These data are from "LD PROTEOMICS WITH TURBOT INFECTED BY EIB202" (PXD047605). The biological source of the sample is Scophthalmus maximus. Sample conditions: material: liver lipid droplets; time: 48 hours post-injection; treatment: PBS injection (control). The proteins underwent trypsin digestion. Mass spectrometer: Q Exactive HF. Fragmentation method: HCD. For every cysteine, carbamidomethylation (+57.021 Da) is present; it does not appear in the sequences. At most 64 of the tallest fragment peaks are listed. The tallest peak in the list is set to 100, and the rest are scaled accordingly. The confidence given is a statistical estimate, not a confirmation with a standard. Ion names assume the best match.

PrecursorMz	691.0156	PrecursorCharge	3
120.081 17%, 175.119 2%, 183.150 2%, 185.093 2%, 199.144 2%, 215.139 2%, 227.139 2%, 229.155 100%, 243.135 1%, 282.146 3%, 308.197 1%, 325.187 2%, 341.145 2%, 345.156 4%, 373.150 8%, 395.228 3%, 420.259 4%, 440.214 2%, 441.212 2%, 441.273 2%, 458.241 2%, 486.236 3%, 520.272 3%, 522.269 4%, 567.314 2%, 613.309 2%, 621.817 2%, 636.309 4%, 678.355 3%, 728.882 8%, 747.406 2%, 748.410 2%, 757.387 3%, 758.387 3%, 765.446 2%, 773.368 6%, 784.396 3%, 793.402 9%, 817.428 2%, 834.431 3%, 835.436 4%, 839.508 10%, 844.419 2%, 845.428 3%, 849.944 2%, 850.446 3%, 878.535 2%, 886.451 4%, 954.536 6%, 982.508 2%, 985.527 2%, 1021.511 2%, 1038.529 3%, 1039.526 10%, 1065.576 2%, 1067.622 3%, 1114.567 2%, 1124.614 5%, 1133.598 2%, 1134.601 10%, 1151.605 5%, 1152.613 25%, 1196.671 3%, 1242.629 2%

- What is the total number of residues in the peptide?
  Peptide length = 17 residues.

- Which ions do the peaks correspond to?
  120.081  immonium F
793.402  y13++
728.882  y12++
373.150  b3
773.368  y6
522.269  y4
636.309  y5
345.156  a3
886.451  y7
784.396  y13-H2O++
678.355  y11++
486.236  b4
850.446  y14++ iso1
613.309  y10-NH3++
985.527  y8
621.817  y10++
849.944  y14++
458.241  a4
175.119  y1
1114.567  y9
1242.629  y10

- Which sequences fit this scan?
  [Gln->pyro-Glu]-QNFLETIQEVLHNPSYR [99%]

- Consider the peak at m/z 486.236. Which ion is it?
  m/z 486.236 is assigned as b4, that is, the first 4 residues (QNFL), charge 1+.

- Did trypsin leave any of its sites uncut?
  No, none.

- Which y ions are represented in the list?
  y1, y4, y5, y6, y7, y8, y9, y10, y11, y12, y13 and y14.

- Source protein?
  UDP-glucuronosyltransferase (F2P81_022751, A0A2U9CND9), residues 427 to 443 (shared; other genes: 1).